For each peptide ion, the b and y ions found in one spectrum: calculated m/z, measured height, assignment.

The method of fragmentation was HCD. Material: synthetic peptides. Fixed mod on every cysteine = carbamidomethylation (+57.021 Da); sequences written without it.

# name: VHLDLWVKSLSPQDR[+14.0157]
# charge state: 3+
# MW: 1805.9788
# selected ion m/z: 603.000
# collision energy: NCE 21
189.135 | 0.050 y1
237.135 | 0.320 b2
265.140 | 0.020 y4++
304.162 | 0.020 y2
350.219 | 0.050 b3
465.246 | 0.060 b4
472.762 | 0.060 y8++
529.273 | 0.180 y4
539.806 | 0.060 b9++
596.348 | 0.140 b10++
615.336 | 0.020 y10++
616.305 | 0.220 y5
639.864 | 0.130 b11++
671.878 | 0.100 y11++
729.389 | 0.260 y6
764.409 | 0.080 b6
785.933 | 1.000 y13++
816.421 | 0.190 y7
863.477 | 0.190 b7
944.516 | 0.020 y8

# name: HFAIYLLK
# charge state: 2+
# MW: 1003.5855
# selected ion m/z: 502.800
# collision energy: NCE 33
147.113 | 0.440 y1
260.197 | 0.220 y2
285.135 | 1.000 b2
356.172 | 0.460 b3
373.281 | 0.130 y3
469.256 | 0.970 b4
536.344 | 0.150 y4
632.319 | 0.660 b5
649.428 | 0.110 y5
720.465 | 0.370 y6
745.403 | 0.470 b6
858.487 | 0.090 b7
867.534 | 0.440 y7

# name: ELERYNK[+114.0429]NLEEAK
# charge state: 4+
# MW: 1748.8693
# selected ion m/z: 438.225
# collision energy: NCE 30
147.113 | 0.670 y1
218.150 | 0.920 y2
243.134 | 0.130 b2
295.163 | 0.080 y5++
347.193 | 0.490 y3
372.177 | 0.080 b3
403.196 | 0.060 b6++
473.254 | 0.090 y7++
476.235 | 1.000 y4
503.255 | 0.040 y11+++
530.275 | 0.040 y8++
535.262 | 0.150 b12+++
581.286 | 0.080 b8++
589.319 | 0.430 y5
611.807 | 0.080 y9++
691.341 | 0.050 b5
703.362 | 0.280 y6
805.384 | 0.280 b6

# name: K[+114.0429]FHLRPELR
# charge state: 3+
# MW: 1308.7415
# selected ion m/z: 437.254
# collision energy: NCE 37
175.119 | 0.330 y1
257.653 | 0.040 y4++
288.203 | 0.650 y2
335.703 | 0.100 y5++
390.214 | 0.030 b2
392.245 | 0.310 y6++
417.246 | 0.030 y3
447.259 | 0.010 b6++
460.775 | 0.850 y7++
514.298 | 0.370 y4
534.309 | 1.000 y8++
670.399 | 0.020 y5
783.484 | 0.030 y6
893.510 | 0.030 b6

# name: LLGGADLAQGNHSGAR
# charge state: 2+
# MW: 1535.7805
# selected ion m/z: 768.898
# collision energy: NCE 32
175.119 | 0.150 y1
227.175 | 0.210 b2
246.156 | 0.020 y2
284.197 | 0.070 b3
303.178 | 0.140 y3
341.218 | 0.020 b4
390.210 | 0.250 y4
412.255 | 0.020 b5
449.218 | 0.100 y9++
527.282 | 0.320 b6
563.273 | 0.130 y11++
598.792 | 0.120 y12++
627.303 | 0.180 y13++
640.366 | 0.030 b7
641.311 | 0.110 y6
655.813 | 0.800 y14++
698.333 | 0.720 y7
711.404 | 0.030 b8
712.355 | 0.350 y15++
826.391 | 0.740 y8
839.462 | 0.020 b9
897.429 | 1.000 y9
1010.527 | 0.500 b11
1125.540 | 0.460 y11
1147.585 | 0.030 b12
1196.577 | 0.120 y12
1253.598 | 0.100 y13
1310.620 | 0.840 y14
1423.704 | 0.020 y15

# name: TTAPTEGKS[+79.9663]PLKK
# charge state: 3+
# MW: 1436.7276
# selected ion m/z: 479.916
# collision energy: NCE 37
147.113 | 0.850 y1
203.103 | 0.770 b2
275.208 | 0.710 y2
371.193 | 0.090 b4
388.292 | 0.080 y3
485.345 | 1.000 y4
582.805 | 0.440 y10++
618.323 | 0.140 y11++
652.343 | 0.120 y5
837.459 | 0.350 y7
966.502 | 0.080 y8
1067.550 | 0.310 y9
1164.602 | 0.080 y10

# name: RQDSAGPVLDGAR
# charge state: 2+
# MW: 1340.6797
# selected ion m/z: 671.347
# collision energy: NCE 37
175.119 | 0.256 y1
285.167 | 0.051 b2
303.178 | 1.000 y3
356.672 | 0.051 b7++
400.194 | 0.333 b3
418.204 | 0.026 y4
487.226 | 0.026 b4
558.263 | 0.051 b5
615.284 | 0.154 b6
727.410 | 0.051 y7
784.431 | 0.103 y8
811.406 | 0.154 b8
855.468 | 0.051 y9
924.490 | 0.077 b9
942.500 | 0.308 y10
1039.517 | 0.513 b10
1057.527 | 0.077 y11
1096.538 | 0.026 b11
1167.575 | 0.051 b12
1185.586 | 0.077 y12

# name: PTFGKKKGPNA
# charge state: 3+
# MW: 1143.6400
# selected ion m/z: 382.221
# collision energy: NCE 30
199.108 | 0.260 b2
204.098 | 0.050 y2
301.151 | 0.080 y3
307.685 | 0.030 y6++
358.172 | 0.090 y4
371.732 | 0.050 y7++
400.243 | 0.240 y8++
403.198 | 0.040 b4
422.756 | 0.100 b8++
471.282 | 0.260 b9++
473.777 | 0.490 y9++
486.267 | 0.230 y5
524.301 | 1.000 y10++
528.303 | 0.070 b10++
531.293 | 0.030 b5
614.362 | 0.210 y6
742.457 | 0.060 y7
799.478 | 0.310 y8
844.504 | 0.050 b8

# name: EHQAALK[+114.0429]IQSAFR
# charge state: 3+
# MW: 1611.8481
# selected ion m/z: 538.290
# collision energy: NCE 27
175.119 | 0.060 y1
267.109 | 0.210 b2
304.661 | 0.030 y5++
322.187 | 0.060 y2
361.203 | 0.090 y6++
393.224 | 0.130 y3
395.167 | 0.090 b3
446.735 | 0.200 b7++
466.204 | 0.090 b4
480.257 | 0.750 y4
482.272 | 0.200 y7++
503.277 | 0.080 b8++
537.242 | 0.240 b5
538.814 | 0.110 y8++
567.307 | 0.040 b9++
574.333 | 0.040 y9++
608.315 | 1.000 y5
609.851 | 0.050 y10++
610.823 | 0.010 b10++
650.326 | 0.390 b6
673.881 | 0.040 y11++
721.399 | 0.630 y6
892.464 | 0.110 b7
963.537 | 0.050 y7
1005.548 | 0.030 b8
1076.621 | 0.010 y8

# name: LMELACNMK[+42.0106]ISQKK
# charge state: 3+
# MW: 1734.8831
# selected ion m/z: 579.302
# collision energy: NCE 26
147.113 | 0.020 y1
245.132 | 0.110 b2
275.208 | 0.010 y2
374.174 | 0.060 b3
490.298 | 0.060 y4
509.789 | 0.010 y8++
589.805 | 0.100 y9++
603.382 | 0.030 y5
625.323 | 0.250 y10++
681.865 | 0.270 y11++
746.387 | 1.000 y12++
773.488 | 0.030 y6
811.907 | 0.360 y13++
904.528 | 0.010 y7
1018.571 | 0.030 y8
1178.602 | 0.020 y9
1249.639 | 0.020 y10

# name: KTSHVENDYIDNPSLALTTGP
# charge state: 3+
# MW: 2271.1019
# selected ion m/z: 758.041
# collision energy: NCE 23
116.071 | 0.714 y1
173.092 | 1.000 y2
274.140 | 0.286 y3
375.187 | 0.086 y4
456.215 | 0.057 b8++
488.271 | 0.029 y5
537.746 | 0.143 b9++
594.288 | 0.143 b10++
651.802 | 0.171 b11++
708.823 | 0.200 b12++
800.866 | 0.086 b14++
856.477 | 0.086 y9
857.408 | 0.171 b15++
892.926 | 0.686 b16++
911.422 | 0.029 b8
949.468 | 0.428 b17++
978.471 | 0.029 y18++
999.992 | 0.286 b18++
1050.516 | 0.171 b19++
1074.485 | 0.057 b9
1079.027 | 0.229 b20++

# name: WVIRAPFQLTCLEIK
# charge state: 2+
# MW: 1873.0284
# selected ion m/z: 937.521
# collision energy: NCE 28
147.113 | 0.428 y1
260.197 | 1.000 y2
286.155 | 0.143 b2
389.239 | 0.286 y3
502.324 | 0.143 y4
556.324 | 0.286 b9++
626.377 | 0.143 b5
662.354 | 0.143 y5
686.863 | 0.143 b11++
743.405 | 0.286 b12++
763.402 | 0.143 y6
807.927 | 0.571 b13++
864.469 | 0.143 b14++
998.557 | 0.286 b8
1111.641 | 0.286 b9
1212.689 | 0.286 b10
1248.666 | 0.143 y10
1485.803 | 0.143 b12
1614.846 | 0.571 b13
1727.930 | 0.143 b14

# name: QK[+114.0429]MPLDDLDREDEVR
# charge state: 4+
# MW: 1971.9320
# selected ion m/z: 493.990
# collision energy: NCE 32
175.119 | 0.070 y1
251.626 | 0.020 b3++
274.187 | 0.210 y2
300.152 | 0.020 b4++
371.204 | 0.040 b2
402.204 | 0.110 y6++
403.230 | 0.090 y3
459.717 | 0.110 y7++
491.239 | 0.030 y12+++
502.244 | 0.130 b3
516.259 | 0.290 y8++
518.257 | 0.030 y4
573.773 | 0.360 y9++
599.297 | 0.010 b4
631.286 | 1.000 y10++
647.299 | 0.030 y5
687.828 | 0.140 y11++
728.348 | 0.020 b11++
736.355 | 0.200 y12++
801.875 | 0.020 y13++